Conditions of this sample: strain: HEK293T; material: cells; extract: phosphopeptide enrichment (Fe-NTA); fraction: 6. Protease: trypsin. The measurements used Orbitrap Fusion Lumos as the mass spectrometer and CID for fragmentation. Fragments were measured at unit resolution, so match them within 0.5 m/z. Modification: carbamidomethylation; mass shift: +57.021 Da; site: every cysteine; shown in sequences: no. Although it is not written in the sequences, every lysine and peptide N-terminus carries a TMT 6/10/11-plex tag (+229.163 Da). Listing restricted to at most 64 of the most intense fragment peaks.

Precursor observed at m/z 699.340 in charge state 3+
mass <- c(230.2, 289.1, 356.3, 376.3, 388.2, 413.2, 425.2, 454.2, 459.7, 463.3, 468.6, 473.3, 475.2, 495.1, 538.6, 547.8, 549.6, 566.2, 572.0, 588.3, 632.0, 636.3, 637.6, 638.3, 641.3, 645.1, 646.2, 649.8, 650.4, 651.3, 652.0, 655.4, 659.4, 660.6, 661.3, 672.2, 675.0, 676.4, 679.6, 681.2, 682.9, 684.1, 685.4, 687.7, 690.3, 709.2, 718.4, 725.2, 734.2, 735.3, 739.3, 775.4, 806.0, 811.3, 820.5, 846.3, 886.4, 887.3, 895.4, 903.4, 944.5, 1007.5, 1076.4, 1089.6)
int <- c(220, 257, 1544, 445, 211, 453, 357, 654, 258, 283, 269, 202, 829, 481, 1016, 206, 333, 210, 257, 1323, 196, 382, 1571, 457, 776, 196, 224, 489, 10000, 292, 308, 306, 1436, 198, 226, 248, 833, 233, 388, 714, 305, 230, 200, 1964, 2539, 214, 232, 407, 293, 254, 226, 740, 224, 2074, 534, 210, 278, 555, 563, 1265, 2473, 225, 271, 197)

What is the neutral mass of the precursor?
2094.998 Da, obtained as 3 × (m/z − 1.00728).

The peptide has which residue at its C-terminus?
R (arginine).

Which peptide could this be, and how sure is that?
AS(ph)PVNASASVQNWSVNR, probability 0.98

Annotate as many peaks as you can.
b13 2+ (811.3), b10-H2O 2+ (588.3), y7 (903.4), b9-H2O 2+ (538.6), y4 (475.2), y6 (775.4), y7-NH3 (886.4), y2 (289.1), b12 2+ (718.4), b8 (1007.5), y9 (1089.6)